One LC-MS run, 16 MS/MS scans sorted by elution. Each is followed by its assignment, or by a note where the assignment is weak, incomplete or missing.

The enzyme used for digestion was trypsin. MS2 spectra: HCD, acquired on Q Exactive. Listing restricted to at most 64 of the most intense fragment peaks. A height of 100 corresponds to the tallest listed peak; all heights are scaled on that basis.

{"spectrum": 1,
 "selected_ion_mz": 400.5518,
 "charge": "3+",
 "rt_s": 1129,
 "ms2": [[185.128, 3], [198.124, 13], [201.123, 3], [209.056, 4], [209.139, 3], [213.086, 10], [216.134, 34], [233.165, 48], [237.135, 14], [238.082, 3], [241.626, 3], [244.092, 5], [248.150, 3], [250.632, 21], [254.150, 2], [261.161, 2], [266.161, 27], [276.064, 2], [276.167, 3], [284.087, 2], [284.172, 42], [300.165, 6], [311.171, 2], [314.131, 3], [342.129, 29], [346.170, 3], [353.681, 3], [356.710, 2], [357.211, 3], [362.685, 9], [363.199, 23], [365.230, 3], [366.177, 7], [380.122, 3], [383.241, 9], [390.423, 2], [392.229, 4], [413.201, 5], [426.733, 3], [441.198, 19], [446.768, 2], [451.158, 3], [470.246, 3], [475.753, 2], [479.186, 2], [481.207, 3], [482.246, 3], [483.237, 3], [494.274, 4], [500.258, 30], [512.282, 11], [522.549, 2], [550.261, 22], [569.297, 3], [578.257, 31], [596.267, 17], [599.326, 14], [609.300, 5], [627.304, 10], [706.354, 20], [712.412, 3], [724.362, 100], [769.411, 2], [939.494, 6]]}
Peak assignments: 233.165 a2 | 261.161 b2 | 266.161 y2-H2O | 284.172 y2 | 342.129 internal-PN(deam)E | 353.681 y6-H2O++ | 362.685 y6++ | 365.230 y3-H2O | 366.177 internal-EVH | 383.241 y3 | 426.733 y7++ | 441.198 internal-PN(deam)EV | 470.246 y8++ | 481.207 internal-N(deam)EVH | 494.274 y4-H2O | 512.282 y4 | 578.257 internal-PN(deam)EVH | 609.300 y5-H2O | 627.304 y5 | 706.354 y6-H2O | 724.362 y6 | 939.494 y8
Candidate: FISKPN(deam)EVHK - confident

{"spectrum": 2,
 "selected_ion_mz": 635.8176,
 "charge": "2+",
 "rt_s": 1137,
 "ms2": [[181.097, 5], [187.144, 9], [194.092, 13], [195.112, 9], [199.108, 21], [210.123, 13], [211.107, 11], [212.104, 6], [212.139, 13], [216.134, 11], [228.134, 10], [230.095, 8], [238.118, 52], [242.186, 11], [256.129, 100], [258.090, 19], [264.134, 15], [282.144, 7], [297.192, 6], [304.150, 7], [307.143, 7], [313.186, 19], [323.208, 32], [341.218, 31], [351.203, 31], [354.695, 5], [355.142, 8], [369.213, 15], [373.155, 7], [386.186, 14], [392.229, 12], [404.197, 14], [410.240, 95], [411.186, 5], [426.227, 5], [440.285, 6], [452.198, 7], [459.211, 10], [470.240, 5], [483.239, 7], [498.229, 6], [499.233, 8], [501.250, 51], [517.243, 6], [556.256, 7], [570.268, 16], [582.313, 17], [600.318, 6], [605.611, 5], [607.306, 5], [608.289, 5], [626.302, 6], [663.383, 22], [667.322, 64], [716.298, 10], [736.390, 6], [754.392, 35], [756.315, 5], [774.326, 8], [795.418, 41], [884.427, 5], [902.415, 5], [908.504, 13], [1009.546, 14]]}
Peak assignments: 228.134 a3 | 238.118 b3-H2O | 256.129 b3 | 307.143 y2 | 341.218 a4 | 351.203 b4-H2O | 369.213 b4 | 386.186 y3-H2O | 404.197 y3 | 440.285 internal-PTIK | 499.233 y4-H2O | 517.243 y4 | 607.306 y10++ | 754.392 b7 | 774.326 y6 | 902.415 y7
Candidate: GPTIKPC(cam)P(ox)PC(cam)K - likely; else GPTIKP(ox)C(cam)PPC(cam)K - unlikely

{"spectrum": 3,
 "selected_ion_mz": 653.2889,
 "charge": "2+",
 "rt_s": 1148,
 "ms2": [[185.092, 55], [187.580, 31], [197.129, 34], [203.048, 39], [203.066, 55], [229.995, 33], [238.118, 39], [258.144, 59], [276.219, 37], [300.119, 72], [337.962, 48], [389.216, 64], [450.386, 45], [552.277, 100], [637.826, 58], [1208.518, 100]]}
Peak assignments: 185.092 b2 | 203.066 internal-SD | 258.144 y2-NH3 | 300.119 b3 | 389.216 y3 | 552.277 y4 | 1208.518 y10
Candidate: PSDSETHYNQK - confident

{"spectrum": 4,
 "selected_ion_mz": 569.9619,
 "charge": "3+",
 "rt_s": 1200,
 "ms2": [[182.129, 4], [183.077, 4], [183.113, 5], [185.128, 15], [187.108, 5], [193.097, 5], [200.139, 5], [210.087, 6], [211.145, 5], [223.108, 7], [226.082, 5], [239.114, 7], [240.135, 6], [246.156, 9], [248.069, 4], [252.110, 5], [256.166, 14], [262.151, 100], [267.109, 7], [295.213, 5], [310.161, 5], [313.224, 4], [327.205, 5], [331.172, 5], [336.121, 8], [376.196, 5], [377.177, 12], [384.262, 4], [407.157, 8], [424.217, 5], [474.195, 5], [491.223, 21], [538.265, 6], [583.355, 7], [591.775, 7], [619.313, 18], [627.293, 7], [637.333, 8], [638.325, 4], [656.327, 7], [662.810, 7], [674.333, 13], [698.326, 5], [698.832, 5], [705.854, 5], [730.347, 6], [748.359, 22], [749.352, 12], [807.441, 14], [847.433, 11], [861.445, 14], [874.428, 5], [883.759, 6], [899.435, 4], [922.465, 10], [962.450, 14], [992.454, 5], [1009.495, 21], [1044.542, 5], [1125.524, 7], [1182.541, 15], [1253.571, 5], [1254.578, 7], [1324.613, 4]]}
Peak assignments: 182.129 b2-H2O | 183.113 b2-NH3 | 185.128 internal-AL | 200.139 b2 | 256.166 internal-ALA | 262.151 y2 | 295.213 b3-H2O | 310.161 y5++ | 313.224 b3 | 327.205 internal-ALAA | 336.121 internal-GYD | 377.177 y3 | 384.262 b4 | 407.157 internal-AGYD | 424.217 y7++ | 474.195 y4-NH3 | 491.223 y4 | 583.355 b7 | 591.775 y10++ | 619.313 y5 | 627.293 y11++ | 662.810 y12++ | 698.326 y13++ | 698.832 y13++ iso1 | 730.347 y6-H2O | 748.359 y6 | 847.433 y7 | 861.445 b9 | 962.450 y8 | 1125.524 y9 | 1182.541 y10 | 1253.571 y11 | 1254.578 y11 iso1 | 1324.613 y12
Candidate: KALAAAGYDVEKNN(deam)SR - confident

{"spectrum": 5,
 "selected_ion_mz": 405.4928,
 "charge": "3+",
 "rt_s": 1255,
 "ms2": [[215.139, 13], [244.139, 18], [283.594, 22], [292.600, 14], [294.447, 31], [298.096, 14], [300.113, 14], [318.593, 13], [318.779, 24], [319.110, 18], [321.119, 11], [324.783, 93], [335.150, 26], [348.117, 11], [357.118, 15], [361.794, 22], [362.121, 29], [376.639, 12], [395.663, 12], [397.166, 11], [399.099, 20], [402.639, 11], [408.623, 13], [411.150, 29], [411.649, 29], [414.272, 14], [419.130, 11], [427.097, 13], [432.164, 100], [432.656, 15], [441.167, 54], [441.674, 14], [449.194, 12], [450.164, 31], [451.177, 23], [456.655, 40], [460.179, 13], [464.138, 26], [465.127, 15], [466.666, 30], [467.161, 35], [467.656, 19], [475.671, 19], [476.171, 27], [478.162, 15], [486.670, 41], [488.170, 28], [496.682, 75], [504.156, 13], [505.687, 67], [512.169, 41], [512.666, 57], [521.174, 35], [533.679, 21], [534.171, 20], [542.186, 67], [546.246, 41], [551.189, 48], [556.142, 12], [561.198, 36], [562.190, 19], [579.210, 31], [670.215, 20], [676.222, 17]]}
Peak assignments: 215.139 a2 | 324.783 y7+++ | 335.150 y2 | 348.117 y5-H2O++ | 357.118 y5++ | 427.097 internal-C(cam)VE(ca) | 432.164 y3-NH3 | 449.194 y3 | 478.162 y7-NH3++ | 486.670 y7++ | 542.186 y8-H2O++ | 546.246 y4 | 551.189 y8++ | 556.142 internal-EC(cam)VE(ca)
Candidate: LEC(cam)VEPNC(cam)R with a calcium ion in place of two protons (+37.947 Da) (unlocalised) - probable

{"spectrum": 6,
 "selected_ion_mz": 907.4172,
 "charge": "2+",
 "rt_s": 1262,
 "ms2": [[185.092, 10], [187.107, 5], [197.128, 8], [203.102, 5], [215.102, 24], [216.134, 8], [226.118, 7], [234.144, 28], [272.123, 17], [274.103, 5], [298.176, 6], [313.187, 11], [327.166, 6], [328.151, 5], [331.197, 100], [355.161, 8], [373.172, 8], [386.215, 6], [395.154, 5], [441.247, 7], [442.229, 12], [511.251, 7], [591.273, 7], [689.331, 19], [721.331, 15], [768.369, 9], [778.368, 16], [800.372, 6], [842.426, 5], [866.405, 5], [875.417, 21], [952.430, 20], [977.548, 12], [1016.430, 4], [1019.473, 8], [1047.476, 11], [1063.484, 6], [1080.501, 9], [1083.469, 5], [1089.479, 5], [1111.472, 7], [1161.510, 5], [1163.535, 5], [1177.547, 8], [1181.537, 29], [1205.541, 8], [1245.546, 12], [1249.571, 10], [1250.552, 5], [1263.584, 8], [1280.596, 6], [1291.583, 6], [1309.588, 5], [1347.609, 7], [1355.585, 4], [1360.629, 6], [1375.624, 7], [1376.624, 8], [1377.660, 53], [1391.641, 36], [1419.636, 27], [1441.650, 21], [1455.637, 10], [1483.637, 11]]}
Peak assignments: 187.107 a2 | 215.102 b2 | 216.134 y2-H2O | 234.144 y2 | 272.123 b3 | 274.103 internal-DGT | 298.176 internal-TPV | 313.187 y3-H2O | 327.166 internal-TQP | 331.197 y3 | 355.161 b4-H2O | 373.172 b4 | 441.247 y4-H2O | 442.229 y4-NH3 | 689.331 y13-CH4SO++ | 721.331 y13++ | 768.369 y15-CH4SO++ | 800.372 y15++ | 875.417 p-CH4SO++ | 952.430 y9-CH4SO | 1016.430 y9 | 1089.479 b11-CH4SO | 1181.537 y11-CH4SO | 1245.546 y11 | 1291.583 b13-CH4SO | 1355.585 b13 | 1377.660 y13-CH4SO | 1419.636 b14-CH4SO | 1441.650 y13 | 1455.637 a14 | 1483.637 b14
Candidate: VDGTPVTQGM(ox)ETTQPSK plus a sodium ion in place of a proton (+21.982 Da), site not determined - probable

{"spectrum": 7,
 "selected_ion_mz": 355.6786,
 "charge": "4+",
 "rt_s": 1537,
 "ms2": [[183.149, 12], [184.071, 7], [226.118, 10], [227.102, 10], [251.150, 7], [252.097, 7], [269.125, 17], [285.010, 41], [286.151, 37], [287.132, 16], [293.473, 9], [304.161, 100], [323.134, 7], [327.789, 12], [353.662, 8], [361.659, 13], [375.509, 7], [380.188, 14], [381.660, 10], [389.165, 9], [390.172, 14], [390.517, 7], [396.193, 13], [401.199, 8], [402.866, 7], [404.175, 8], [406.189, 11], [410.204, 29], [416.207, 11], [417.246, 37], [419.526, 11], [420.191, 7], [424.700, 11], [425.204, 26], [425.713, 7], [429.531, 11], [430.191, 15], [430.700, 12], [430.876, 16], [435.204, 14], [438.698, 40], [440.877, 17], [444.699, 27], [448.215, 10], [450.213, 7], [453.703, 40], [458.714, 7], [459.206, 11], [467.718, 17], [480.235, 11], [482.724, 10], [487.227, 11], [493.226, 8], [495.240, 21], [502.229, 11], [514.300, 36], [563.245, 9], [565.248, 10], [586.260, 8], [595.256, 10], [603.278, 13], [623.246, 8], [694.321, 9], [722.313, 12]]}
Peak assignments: 286.151 y2-H2O | 287.132 y2-NH3 | 304.161 y2 | 361.659 b6++ | 402.866 y10+++ | 417.246 y3 | 440.877 y11+++ | 444.699 b8-H2O++ | 453.703 b8++ | 482.724 y8++ | 493.226 b9-H2O++ | 502.229 b9++ | 514.300 y4 | 694.321 a6 | 722.313 b6
Candidate: VNNKDLPSPIER, carrying a calcium ion in place of two protons (+37.947 Da) at an undetermined site - probable

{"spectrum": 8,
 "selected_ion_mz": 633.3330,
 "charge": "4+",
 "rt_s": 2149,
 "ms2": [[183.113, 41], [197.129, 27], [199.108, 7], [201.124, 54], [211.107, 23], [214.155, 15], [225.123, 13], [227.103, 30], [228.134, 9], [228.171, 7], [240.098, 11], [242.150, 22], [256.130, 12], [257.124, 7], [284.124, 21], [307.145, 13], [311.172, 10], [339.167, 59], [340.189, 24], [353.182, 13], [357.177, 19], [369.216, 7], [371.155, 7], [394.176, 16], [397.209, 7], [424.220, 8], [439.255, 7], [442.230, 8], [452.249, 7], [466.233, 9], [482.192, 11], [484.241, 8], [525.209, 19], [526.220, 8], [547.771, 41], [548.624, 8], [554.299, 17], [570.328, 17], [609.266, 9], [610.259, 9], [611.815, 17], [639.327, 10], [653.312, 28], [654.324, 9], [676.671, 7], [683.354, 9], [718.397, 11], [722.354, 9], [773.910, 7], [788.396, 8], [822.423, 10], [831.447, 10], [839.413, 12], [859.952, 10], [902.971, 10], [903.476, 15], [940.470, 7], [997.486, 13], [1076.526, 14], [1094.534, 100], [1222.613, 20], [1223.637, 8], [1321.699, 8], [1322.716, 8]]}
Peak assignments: 199.108 internal-PE-CO | 201.124 a2 | 211.107 b2-H2O | 214.155 internal-QL-CO | 227.103 internal-PE | 228.134 internal-VQ | 228.171 internal-VK | 242.150 internal-QL | 257.124 internal-QQ | 284.124 internal-GPE | 307.145 y2 | 339.167 b3-H2O | 340.189 internal-PEL | 357.177 b3 | 371.155 internal-SGPE | 394.176 y3 | 397.209 internal-GPEL | 439.255 internal-PELV | 452.249 b4-H2O | 547.771 y10++ | 554.299 y15+++ | 611.815 y11++ | 718.397 y6-CH4SO | 773.910 y14-NH3++ | 822.423 y15-NH3++ | 831.447 b16++ | 902.971 y17++ | 903.476 y17++ iso1 | 940.470 y8 | 997.486 y9 | 1076.526 y10-H2O | 1094.534 y10 | 1321.699 y12
Candidate: EVQLQQSGPELVKPGASVK(me)M(ox)SC(cam)K - probable

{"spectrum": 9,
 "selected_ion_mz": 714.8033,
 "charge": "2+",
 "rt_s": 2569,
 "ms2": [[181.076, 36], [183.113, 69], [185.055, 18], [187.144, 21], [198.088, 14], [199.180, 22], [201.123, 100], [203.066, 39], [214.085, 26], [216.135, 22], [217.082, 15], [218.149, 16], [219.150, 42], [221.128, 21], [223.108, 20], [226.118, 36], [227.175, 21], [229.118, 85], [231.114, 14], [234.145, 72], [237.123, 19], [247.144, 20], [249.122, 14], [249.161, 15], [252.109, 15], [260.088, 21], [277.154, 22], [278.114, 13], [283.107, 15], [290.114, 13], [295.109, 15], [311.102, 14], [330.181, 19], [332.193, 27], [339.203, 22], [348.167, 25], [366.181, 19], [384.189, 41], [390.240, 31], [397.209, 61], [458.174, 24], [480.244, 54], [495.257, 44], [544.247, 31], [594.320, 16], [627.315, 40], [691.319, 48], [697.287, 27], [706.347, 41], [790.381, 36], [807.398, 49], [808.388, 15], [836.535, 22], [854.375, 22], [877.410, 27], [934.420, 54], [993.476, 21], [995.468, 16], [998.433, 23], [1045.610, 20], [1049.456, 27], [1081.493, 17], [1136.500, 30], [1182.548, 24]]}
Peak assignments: 201.123 a2 | 216.135 y2-H2O | 229.118 b2 | 234.145 y2 | 260.088 internal-SDG | 397.209 y3 | 458.174 internal-YFM(ox) | 480.244 y4-CH4SO | 544.247 y4 | 627.315 y5-CH4SO | 691.319 y5 | 790.381 y6-CH4SO | 854.375 y6 | 877.410 y7-CH4SO | 998.433 y8 | 1049.456 y9-CH4SO
Candidate: LDSDGSYFM(ox)YSK - confident

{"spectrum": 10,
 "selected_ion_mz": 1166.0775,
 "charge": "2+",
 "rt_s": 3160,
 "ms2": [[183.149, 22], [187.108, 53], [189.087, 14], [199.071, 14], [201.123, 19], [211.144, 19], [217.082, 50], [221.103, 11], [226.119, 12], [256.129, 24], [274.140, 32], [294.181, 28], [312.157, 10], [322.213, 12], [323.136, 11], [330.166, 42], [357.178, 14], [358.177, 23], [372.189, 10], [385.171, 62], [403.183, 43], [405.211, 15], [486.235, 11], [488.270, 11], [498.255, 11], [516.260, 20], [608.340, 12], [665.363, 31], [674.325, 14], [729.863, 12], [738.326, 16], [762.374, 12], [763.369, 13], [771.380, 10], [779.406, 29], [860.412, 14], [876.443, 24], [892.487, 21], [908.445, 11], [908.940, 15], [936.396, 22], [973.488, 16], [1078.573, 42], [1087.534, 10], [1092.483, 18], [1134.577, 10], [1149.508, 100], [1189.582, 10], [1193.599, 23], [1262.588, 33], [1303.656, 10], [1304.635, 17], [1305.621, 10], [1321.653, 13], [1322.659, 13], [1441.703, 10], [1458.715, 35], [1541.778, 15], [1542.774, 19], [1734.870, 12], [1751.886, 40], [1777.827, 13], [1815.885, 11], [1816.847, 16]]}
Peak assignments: 183.149 internal-LP-CO | 187.108 b2 | 189.087 internal-SE-CO | 199.071 internal-SE-H2O | 211.144 internal-LP | 217.082 internal-SE | 256.129 b3-H2O | 274.140 b3 | 294.181 y2 | 312.157 internal-SEL-H2O | 330.166 internal-SEL | 358.177 internal-PIM(ox) | 372.189 internal-GK(cam)E | 385.171 b4-H2O | 403.183 b4 | 405.211 y3-H2O | 498.255 b5-H2O | 608.340 y4 | 665.363 y5 | 729.863 y11++ | 738.326 internal-PIM(ox)HQD | 762.374 y6-NH3 | 779.406 y6 | 876.443 y14-CH4SO++ | 892.487 y7 | 908.445 y14++ | 908.940 y14++ iso1 | 1078.573 y8 | 1189.582 b11-CH4SO | 1193.599 y9 | 1304.635 y10-NH3 | 1321.653 y10 | 1322.659 y10 iso1 | 1458.715 y11 | 1751.886 y14-CH4SO | 1815.885 y14
Candidate: SVSELPIM(ox)HQDWLNGK(cam)EFK - likely

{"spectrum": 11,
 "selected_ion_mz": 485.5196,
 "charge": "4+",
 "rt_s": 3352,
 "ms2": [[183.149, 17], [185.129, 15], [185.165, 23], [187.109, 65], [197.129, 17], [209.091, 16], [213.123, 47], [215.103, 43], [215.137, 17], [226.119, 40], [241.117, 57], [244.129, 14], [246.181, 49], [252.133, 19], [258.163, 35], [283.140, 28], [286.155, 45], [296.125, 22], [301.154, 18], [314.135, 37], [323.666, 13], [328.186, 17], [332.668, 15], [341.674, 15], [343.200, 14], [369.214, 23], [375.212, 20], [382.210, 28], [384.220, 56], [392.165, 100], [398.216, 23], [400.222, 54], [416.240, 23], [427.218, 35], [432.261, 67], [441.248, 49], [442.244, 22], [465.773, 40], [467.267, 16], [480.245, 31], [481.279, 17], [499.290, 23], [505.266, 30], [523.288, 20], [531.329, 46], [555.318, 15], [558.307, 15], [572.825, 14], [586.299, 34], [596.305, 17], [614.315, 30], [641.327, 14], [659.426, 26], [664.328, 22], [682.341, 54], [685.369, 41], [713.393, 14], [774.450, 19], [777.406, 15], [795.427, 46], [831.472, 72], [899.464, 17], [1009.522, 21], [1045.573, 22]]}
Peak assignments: 187.109 internal-VD-CO | 213.123 a2 | 215.103 internal-VD | 241.117 b2 | 244.129 internal-DK | 246.181 y2 | 258.163 internal-VW-CO | 286.155 internal-VW | 296.125 internal-PSE-H2O | 301.154 internal-GDK | 314.135 internal-PSE | 328.186 internal-IVD | 332.668 b6-H2O++ | 341.674 b6++ | 343.200 internal-DKV | 369.214 b3 | 398.216 b7++ | 400.222 internal-VGDK | 416.240 y7++ | 427.218 internal-PSEI | 432.261 y3 | 465.773 y8++ | 505.266 b9++ | 523.288 y9++ | 531.329 y4 | 572.825 y10++ | 659.426 y5 | 664.328 b6-H2O | 682.341 b6 | 685.369 y12-NH3++ | 774.450 y6 | 795.427 b7 | 831.472 y7 | 1009.522 b9 | 1045.573 y9
Candidate: (+26)-VDKPSEIVDVGDKVWVK - unlikely

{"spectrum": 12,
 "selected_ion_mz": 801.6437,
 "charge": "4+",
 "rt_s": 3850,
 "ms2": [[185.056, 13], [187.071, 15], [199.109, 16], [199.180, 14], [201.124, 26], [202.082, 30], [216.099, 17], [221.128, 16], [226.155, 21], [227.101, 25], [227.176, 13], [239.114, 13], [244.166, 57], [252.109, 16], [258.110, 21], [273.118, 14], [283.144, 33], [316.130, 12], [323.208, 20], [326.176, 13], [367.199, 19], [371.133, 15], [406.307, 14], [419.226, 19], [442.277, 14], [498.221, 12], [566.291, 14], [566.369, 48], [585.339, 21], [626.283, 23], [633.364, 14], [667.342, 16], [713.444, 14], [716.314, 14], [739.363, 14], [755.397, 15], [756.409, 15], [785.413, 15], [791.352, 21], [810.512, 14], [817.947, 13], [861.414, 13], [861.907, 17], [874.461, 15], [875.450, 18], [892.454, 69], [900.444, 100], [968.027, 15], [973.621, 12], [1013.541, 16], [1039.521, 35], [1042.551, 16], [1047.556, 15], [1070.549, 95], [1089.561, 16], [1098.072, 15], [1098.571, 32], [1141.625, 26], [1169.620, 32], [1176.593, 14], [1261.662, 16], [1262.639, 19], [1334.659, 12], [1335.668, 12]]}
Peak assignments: 201.124 b2 | 585.339 b5 | 739.363 b13-H2O++ | 785.413 b7 | 874.461 y9-NH3 | 900.444 b8 | 1013.541 b9 | 1042.551 a10 | 1070.549 b10 | 1141.625 a11 | 1169.620 b11
Candidate: ISRVEAEDLGVYYC(cam)FQ(deam)GSHVPLTFGAGTK as its M+1 isotope - unlikely; else ISRVEAEDLGVYYC(cam)FQGSHVPLTFGAGTK as its M+2 isotope - unlikely

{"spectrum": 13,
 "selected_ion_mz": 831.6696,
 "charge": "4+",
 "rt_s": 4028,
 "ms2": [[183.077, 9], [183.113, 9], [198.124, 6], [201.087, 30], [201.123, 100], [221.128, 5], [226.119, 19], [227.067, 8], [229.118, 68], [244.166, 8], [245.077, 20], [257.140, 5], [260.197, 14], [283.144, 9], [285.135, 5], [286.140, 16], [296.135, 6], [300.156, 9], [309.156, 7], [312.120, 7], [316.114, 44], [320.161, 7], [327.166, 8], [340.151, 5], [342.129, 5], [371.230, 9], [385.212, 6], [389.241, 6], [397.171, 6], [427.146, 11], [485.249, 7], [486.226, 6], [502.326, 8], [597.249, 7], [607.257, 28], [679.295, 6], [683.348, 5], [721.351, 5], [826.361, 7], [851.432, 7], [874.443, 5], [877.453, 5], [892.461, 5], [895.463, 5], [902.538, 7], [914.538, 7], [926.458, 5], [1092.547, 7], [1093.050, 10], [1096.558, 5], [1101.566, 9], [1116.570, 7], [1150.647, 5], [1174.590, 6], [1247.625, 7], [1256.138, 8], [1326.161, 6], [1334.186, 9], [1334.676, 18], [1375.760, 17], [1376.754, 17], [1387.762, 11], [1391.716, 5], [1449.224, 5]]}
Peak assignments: 201.123 a2 | 229.118 b2 | 260.197 y2 | 286.140 internal-DLG | 300.156 b3 | 316.114 internal-AED | 320.161 internal-GVY | 371.230 y3-H2O | 385.212 internal-DLGV | 389.241 y3 | 502.326 y4 | 902.538 y9 | 1092.547 y20-NH3++ | 1093.050 y20-NH3++ iso1 | 1150.647 y11 | 1174.590 y21++ | 1247.625 y22-NH3++ | 1256.138 y22++ | 1334.186 y24++ | 1334.676 y24++ iso1
Candidate: VEAEDLGVYFC(cam)SQSTH(cam)VPPTFGGGTKLEIK - unlikely; else VEAEDLGVYFC(cam)SQSTHVPPTFGGGTK(cam)LEIK - unlikely

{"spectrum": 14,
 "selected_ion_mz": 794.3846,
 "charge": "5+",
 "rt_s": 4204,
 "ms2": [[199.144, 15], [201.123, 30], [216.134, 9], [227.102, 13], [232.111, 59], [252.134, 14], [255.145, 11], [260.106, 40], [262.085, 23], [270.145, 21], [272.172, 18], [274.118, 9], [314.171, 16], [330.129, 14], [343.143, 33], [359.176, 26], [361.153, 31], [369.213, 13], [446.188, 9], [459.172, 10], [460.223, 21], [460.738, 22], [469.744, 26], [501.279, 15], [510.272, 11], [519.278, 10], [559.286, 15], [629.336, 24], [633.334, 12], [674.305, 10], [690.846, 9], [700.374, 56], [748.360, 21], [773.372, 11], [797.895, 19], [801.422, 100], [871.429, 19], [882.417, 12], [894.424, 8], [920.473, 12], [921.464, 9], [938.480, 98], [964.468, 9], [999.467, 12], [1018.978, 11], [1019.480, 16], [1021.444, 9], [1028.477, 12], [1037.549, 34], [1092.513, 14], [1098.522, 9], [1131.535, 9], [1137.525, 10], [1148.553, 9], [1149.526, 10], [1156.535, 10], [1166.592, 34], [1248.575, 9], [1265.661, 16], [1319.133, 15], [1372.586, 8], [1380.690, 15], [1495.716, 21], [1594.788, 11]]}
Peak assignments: none
Candidate: unidentified

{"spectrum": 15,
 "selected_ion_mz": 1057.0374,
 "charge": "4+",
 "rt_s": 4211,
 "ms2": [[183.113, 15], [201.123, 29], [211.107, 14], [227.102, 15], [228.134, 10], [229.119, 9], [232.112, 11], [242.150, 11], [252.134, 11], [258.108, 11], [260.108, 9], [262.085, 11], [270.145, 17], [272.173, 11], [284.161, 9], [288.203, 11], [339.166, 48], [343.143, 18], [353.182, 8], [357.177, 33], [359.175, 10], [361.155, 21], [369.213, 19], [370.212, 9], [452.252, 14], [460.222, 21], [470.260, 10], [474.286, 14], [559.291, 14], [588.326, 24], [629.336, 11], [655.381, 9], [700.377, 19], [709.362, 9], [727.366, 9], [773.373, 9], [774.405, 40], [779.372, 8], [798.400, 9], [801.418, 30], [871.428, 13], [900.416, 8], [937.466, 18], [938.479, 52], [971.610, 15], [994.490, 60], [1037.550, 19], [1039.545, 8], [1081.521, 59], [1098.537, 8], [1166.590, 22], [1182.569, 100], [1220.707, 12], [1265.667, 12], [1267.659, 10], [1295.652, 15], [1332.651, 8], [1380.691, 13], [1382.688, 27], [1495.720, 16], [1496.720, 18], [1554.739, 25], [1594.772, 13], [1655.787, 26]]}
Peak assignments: 201.123 a2 | 211.107 b2-H2O | 228.134 internal-VQ | 229.119 b2 | 242.150 internal-QL | 258.108 internal-QE | 262.085 internal-TC(cam) | 288.203 y2 | 339.166 b3-H2O | 357.177 b3 | 370.212 internal-QLQ | 452.252 b4-H2O | 470.260 b4 | 474.286 y3 | 588.326 y4 | 709.362 b6-H2O | 727.366 b6 | 774.405 y5 | 871.428 b8 | 937.466 y6 | 994.490 y7 | 1081.521 y8 | 1166.590 y32+++ | 1182.569 y9 | 1267.659 b12 | 1295.652 y10 | 1332.651 y36+++ | 1382.688 y11 | 1554.739 y13 | 1655.787 y14
Candidate: EVQLQESGPSLVKPSQTLSLTC(cam)SVTGDSITSGYWNWIR as its M+1 isotope - probable

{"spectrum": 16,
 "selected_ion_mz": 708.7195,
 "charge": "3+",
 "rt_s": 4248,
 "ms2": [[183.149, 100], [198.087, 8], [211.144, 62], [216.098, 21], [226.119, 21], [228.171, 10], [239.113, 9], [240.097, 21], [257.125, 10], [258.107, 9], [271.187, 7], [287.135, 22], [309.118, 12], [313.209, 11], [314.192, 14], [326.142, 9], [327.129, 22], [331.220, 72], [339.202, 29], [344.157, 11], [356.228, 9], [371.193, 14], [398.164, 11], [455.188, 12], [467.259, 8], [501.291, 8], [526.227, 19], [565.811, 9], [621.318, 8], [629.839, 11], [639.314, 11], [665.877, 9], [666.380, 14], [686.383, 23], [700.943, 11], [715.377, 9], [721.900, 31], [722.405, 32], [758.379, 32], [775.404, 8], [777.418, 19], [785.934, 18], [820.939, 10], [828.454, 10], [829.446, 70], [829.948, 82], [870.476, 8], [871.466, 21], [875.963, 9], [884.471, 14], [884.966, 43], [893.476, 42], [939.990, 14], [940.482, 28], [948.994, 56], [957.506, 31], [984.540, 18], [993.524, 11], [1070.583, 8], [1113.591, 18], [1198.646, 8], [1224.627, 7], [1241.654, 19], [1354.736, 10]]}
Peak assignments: 183.149 a2 | 198.087 internal-QS-H2O | 211.144 b2 | 216.098 internal-QS | 240.097 internal-QE-H2O | 257.125 internal-QQ | 258.107 internal-QE | 287.135 internal-SQA | 313.209 y2-H2O | 314.192 y2-NH3 | 331.220 y2 | 339.202 b3 | 344.157 internal-QQS | 371.193 internal-LQE | 467.259 b4 | 501.291 y8++ | 565.811 y9++ | 629.839 y10++ | 686.383 y11++ | 721.900 y12++ | 722.405 y12++ iso1 | 758.379 y6-NH3 | 775.404 y6 | 777.418 y13-NH3++ | 785.934 y13++ | 820.939 y14-NH3++ | 829.446 y14++ | 829.948 y14++ iso1 | 870.476 y7-H2O | 871.466 y7-NH3 | 884.471 y15-H2O++ | 884.966 y15-NH3++ | 893.476 y15++ | 948.994 y16-NH3++ | 957.506 y16++ | 984.540 y8-NH3 | 1113.591 y9-NH3 | 1241.654 y10-NH3 | 1354.736 y11-NH3
Candidate: (+26)-LAQQSQALQELISELDRR - probable